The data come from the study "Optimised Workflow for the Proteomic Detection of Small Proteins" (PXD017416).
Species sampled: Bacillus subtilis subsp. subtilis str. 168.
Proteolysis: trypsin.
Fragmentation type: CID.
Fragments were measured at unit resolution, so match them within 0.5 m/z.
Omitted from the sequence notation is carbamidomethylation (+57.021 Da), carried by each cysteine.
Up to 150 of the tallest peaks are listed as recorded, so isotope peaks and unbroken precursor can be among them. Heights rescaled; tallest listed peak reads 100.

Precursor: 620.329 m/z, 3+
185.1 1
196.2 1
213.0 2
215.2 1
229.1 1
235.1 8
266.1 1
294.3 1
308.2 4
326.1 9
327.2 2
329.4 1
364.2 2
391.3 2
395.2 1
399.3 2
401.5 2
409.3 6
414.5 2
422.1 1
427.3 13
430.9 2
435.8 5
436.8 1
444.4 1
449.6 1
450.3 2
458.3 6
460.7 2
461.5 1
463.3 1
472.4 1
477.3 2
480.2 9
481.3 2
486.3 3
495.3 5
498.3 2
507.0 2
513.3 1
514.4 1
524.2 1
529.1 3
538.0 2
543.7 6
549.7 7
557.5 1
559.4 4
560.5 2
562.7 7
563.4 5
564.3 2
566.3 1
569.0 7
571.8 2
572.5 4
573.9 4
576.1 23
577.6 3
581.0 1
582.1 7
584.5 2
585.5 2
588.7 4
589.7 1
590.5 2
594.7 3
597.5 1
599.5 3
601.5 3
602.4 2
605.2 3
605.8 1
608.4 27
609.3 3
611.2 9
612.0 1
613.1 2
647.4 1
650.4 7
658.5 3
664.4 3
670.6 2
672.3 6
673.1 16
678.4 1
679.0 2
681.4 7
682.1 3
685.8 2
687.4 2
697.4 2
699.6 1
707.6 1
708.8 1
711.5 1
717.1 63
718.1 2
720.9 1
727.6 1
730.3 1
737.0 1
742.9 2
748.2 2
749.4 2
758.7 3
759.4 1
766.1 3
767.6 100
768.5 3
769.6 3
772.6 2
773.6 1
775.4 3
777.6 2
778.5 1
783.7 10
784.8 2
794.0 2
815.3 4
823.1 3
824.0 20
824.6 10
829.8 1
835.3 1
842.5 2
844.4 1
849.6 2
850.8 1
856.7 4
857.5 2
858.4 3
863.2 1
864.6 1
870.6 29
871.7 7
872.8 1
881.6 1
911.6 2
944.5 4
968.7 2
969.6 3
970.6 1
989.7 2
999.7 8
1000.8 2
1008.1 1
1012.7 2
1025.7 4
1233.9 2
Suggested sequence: DPLTAQPHEPDVSALIR
Confidence in the match: firm, 99%
Modifications: none
Chemical formula: C81H131N23O27
Calculated mass: 1857.9585 Da
Bond coverage: 9 of 16
Species: Bacillus subtilis
Fragment assignments: 213.0 b2, 308.2 b3-H2O, 326.1 b3, 409.3 b4-H2O, 427.3 b4, 435.8 y8²⁺, 480.2 b5-H2O, 481.3 b5-H2O 13C, 495.3 b9²⁺, 559.4 y5, 560.5 y5 13C, 569.0 y10²⁺, 576.1 y16-H2O³⁺, 601.5 b11²⁺, 608.4 b6-H2O or y11-H2O²⁺, 658.5 y6, 681.4 y12²⁺, 717.1 y13²⁺, 767.6 y14²⁺, 824.0 y15²⁺, 870.6 y8, 871.7 y8 13C, 989.7 b9, 999.7 y9, 1000.8 y9 13C